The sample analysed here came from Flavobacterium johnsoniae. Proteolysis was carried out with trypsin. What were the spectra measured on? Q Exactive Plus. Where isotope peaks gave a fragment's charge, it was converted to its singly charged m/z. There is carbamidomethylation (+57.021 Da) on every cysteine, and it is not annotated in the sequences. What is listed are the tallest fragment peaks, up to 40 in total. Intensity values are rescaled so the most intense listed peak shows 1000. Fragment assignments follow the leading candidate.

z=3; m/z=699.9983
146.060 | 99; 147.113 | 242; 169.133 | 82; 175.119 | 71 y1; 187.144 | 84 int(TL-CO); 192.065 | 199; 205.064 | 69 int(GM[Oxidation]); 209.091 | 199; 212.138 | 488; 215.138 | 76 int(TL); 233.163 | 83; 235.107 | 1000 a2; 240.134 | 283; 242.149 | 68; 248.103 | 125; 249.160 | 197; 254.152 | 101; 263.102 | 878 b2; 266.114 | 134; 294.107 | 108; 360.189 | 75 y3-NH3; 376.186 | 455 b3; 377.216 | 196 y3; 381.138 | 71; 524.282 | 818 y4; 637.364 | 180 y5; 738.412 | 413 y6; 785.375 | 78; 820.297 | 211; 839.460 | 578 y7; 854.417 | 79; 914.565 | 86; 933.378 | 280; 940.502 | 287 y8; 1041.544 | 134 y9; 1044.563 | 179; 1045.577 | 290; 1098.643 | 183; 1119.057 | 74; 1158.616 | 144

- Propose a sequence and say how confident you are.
  DFLYAGM[Oxidation]ENTTTTLFTTR
Reliability: high